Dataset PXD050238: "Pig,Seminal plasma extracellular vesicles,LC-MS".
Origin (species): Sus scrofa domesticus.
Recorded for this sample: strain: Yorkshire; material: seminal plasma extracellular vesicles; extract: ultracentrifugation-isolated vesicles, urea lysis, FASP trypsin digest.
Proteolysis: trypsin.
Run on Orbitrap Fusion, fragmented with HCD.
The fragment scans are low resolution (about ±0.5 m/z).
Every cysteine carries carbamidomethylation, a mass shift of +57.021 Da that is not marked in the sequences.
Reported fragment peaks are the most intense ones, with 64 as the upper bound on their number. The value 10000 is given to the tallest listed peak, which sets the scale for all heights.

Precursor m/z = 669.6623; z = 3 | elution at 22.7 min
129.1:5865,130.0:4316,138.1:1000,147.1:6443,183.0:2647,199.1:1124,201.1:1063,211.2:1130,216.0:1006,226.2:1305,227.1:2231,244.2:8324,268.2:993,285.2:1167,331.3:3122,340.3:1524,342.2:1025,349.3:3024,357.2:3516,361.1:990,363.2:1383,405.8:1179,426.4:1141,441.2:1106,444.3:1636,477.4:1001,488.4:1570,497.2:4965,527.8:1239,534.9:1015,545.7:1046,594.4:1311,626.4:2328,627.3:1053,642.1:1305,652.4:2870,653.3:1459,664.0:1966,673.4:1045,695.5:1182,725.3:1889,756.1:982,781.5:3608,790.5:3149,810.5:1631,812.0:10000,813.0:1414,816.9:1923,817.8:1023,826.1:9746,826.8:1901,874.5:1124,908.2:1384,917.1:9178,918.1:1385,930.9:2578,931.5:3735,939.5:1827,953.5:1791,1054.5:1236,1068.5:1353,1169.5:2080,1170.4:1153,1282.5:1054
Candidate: RKPDEVLDDEDTGSAPLK + a sodium ion in place of a proton (+21.982 Da) (site open)
Estimated probability: 90%
Source protein: Basigin (BSG, A0A0B8RT65); Position in protein: 233-250; Taxon: Sus scrofa
Peak labels: 147.1 -> y1, 357.2 -> y3, 673.4 -> y7, 405.8 -> y8²⁺, 939.5 -> y9, 1054.5 -> y10, 527.8 -> y10²⁺, 1169.5 -> y11, 1282.5 -> y12, 642.1 -> y12²⁺, 756.1 -> y14²⁺, 285.2 -> b2, 497.2 -> b4, 626.4 -> b5, 725.3 -> b6, 363.2 -> b6²⁺, 953.5 -> b8, 477.4 -> b8²⁺, 1068.5 -> b9, 534.9 -> b9²⁺, 790.5 -> b14²⁺, 826.1 -> b15²⁺, 874.5 -> b16²⁺, 930.9 -> b17²⁺, 917.1 -> y17-H2O²⁺, 268.2 -> b2-NH3, 781.5 -> b14-H2O²⁺, 816.9 -> b15-H2O²⁺, 129.1 -> a1 or y1-H2O, 627.3 -> b5 iso1, 1170.4 -> y11 iso1